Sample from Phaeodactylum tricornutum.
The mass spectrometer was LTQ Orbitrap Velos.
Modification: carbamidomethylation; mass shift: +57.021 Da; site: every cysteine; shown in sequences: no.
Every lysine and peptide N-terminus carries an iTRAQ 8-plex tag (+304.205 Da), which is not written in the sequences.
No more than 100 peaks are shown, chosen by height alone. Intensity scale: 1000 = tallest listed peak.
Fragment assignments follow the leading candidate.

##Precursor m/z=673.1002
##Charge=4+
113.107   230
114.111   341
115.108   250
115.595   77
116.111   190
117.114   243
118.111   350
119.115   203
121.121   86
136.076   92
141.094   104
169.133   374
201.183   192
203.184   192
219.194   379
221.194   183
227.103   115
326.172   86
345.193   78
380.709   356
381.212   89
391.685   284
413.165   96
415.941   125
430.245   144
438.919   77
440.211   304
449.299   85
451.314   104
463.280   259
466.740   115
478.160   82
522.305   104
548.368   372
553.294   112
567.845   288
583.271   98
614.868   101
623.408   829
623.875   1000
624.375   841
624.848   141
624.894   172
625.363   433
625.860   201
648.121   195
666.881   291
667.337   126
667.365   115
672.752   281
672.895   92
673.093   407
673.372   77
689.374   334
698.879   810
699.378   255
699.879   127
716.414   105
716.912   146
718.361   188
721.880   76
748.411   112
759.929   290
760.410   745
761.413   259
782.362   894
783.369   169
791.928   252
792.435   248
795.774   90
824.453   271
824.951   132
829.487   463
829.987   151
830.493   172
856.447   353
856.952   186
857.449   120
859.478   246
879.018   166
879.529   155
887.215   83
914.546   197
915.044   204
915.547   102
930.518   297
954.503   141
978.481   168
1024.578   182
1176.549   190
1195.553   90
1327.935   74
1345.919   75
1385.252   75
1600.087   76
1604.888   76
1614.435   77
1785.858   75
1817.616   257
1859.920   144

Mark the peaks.
y1 451.314
y8++ 567.845
y9++ 625.363
y10++ 698.879
y11++ 748.411
y12++ 791.928
y13++ 856.447
y15++ 954.503
b2 553.294
b3 667.337
b4 782.362
b6 978.481
y10-CH4SO++ 666.881
y11-CH4SO++ 716.414
y12-CH4SO++ 759.929
y13-CH4SO++ 824.453
b4-CH4SO 718.361
b8-H2O 1176.549
precursor++++ 673.093
internal PVE 326.172
reporter ion 113.107
reporter ion 114.111
reporter ion 115.108
reporter ion 116.111
reporter ion 117.114
reporter ion 118.111
reporter ion 119.115
reporter ion 121.121
y9++ M+1 625.860
y10++ M+1 699.378
y10++ M+2 699.879
y11-CH4SO++ M+1 716.912
b4 M+1 783.369
y12++ M+1 792.435
y13-CH4SO++ M+1 824.951
y13++ M+1 856.952
y13++ M+2 857.449

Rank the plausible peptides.
TM(+15.99)NDPVESVM(+15.99)DSNAAALRK [0.99]